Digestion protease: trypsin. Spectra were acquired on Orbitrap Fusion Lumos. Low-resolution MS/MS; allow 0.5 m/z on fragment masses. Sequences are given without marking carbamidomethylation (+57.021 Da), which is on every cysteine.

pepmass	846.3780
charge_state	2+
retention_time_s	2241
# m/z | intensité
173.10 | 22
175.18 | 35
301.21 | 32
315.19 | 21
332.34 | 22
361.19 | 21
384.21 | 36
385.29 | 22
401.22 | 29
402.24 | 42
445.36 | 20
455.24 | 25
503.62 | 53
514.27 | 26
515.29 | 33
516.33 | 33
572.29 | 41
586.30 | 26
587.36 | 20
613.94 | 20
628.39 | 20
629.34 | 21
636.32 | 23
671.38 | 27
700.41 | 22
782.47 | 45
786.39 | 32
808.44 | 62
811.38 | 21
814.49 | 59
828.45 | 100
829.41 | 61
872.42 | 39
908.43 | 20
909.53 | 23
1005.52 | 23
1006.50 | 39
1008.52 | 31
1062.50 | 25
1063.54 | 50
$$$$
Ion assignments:
175.18: y1 +R
361.19: y3 +GE
636.32: y5 +M(+15.99)Q
872.42: y7 +HV
173.10: b2 +DG
301.21: b3 +Q
402.24: b4 +T
384.21: b4-H2O
455.24: b5-H2O
Best candidate: DGQTAM(+15.99)SIHVM(+15.99)QGER
Reliability: confident
Other possibilities: none
Mods: oxidation on M6 and oxidation on M11
Formula: C66H110N22O26S2
Theoretical neutral mass: 1690.7403 Da
Precursor error: +0.7 ppm
Matched intensity: 21%
Cleavages seen: 7 of 14
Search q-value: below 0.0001
Measured neutral mass: 1690.741 Da